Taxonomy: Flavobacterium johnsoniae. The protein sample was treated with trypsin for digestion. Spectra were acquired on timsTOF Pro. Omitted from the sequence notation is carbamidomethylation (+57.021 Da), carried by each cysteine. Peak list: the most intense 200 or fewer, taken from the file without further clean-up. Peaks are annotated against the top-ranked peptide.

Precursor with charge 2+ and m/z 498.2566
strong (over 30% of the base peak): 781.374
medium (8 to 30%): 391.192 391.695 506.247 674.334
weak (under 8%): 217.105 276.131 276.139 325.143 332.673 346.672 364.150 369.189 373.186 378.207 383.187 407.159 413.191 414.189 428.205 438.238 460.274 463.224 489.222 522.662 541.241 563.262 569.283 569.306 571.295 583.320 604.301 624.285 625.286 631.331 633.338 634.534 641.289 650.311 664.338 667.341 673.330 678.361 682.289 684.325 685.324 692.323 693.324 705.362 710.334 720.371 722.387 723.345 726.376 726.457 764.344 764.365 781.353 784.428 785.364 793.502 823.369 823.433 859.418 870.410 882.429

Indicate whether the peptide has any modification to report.
No reportable modification.

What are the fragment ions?
y(2) (276.131), int(PDR) (369.189), y(6)++ (391.192), y(3) (413.191), int(PDRH) (506.247), y(4) (569.283), b(5) (583.320), y(5) (684.325), y(5) isotope (685.324), int(PDRHW) (692.323), b(6) (720.371), y(6)-NH3 (764.344), y(6) (781.374)

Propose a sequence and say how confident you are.
TIPDRHWA, confident, 98%

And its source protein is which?
RagB/SusD domain protein (Fjoh_0404, A5FMX2), residues 86 to 93.

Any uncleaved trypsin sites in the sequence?
1 found, after R5.

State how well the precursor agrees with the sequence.
The error is +0.2 ppm relative to the theoretical m/z of 498.2565.